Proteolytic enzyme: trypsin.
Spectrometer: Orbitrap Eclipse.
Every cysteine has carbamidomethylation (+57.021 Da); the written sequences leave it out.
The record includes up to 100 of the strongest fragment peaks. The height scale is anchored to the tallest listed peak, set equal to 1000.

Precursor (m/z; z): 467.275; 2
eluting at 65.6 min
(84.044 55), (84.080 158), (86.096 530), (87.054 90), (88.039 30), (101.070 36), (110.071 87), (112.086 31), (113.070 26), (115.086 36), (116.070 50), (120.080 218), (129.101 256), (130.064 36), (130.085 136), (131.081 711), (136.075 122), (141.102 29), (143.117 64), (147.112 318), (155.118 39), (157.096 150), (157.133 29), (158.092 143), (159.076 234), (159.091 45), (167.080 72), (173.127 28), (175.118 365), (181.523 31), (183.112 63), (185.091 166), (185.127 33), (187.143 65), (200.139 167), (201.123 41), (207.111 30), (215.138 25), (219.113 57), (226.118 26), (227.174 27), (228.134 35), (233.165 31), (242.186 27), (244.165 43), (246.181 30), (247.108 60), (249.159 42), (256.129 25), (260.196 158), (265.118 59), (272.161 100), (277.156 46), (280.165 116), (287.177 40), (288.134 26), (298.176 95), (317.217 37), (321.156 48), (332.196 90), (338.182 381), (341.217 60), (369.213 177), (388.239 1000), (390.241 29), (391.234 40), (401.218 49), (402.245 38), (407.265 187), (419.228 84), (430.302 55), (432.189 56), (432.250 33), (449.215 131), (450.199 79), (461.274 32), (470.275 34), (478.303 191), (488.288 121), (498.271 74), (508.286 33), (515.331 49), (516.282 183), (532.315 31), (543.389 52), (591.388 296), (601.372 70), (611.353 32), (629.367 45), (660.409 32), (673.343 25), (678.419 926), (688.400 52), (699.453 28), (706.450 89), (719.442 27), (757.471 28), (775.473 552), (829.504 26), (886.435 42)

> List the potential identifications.
* SAPSLAFLK (0.99)

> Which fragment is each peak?
- 84.08: immonium K-NH3
- 86.10: immonium L/I
- 120.08: immonium F
- 129.10: y1-H2O
- 130.09: y1-NH3
- 131.08: a2
- 147.11: y1
- 157.10: internal PS-CO
- 157.13: internal LA-CO
- 159.08: b2
- 167.08: internal PS-H2O
- 173.13: internal SL-CO
- 183.11: internal SL-H2O
- 185.09: internal PS
- 185.13: internal LA
- 201.12: internal SL
- 219.11: internal AF
- 228.13: a3
- 242.19: y2-H2O
- 256.13: b3
- 260.20: y2
- 272.16: internal SLA
- 280.17: internal PSL-H2O
- 298.18: internal PSL
- 332.20: internal LAF
- 369.21: internal APSL
- 388.24: y7^2
- 390.24: y3-NH3
- 407.27: y3
- 419.23: internal SLAF
- 461.27: y4-NH3
- 478.30: y4
- 516.28: internal PSLAF
- 591.39: y5
- 629.37: internal PSLAFL
- 660.41: y6-H2O
- 678.42: y6
- 775.47: y7

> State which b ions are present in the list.
b2 and b3.

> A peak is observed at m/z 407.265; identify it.
m/z 407.265: y3, the last 3 residues (FLK), charge 1+.